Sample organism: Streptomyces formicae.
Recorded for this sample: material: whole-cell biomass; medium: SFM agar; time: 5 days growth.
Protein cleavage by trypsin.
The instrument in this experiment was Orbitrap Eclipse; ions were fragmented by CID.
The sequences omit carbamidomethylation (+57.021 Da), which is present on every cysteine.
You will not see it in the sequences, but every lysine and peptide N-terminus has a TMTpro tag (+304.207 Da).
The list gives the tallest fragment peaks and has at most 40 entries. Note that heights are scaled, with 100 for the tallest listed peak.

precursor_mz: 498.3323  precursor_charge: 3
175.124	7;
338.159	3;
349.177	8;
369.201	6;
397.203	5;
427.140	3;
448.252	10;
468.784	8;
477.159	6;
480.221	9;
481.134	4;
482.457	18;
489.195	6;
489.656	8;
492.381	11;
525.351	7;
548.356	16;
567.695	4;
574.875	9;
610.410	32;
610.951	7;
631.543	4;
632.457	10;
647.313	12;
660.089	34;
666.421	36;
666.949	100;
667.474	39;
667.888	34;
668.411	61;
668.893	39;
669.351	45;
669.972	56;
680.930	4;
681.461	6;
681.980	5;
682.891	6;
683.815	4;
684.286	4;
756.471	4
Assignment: KAQLVAVR (confidence 0.99)
Modified residues: only the fixed ones | Formula: C55[13C]14H123N15[15N]4O16 | Mass error: +0.3 ppm | Explained intensity: 17% | Protein: Alkaline serine exoprotease A (KY5_0516c, A0A291Q224) | Protein positions: 222-229 | Protein's organism: Streptomyces formicae | Residues the ladder does not order: A2-L4
Assigned peaks: y6-NH3 (668.411), b6²⁺ (610.410), b5²⁺ (574.875), b4²⁺ (525.351), y1 (175.124), y7 (756.471)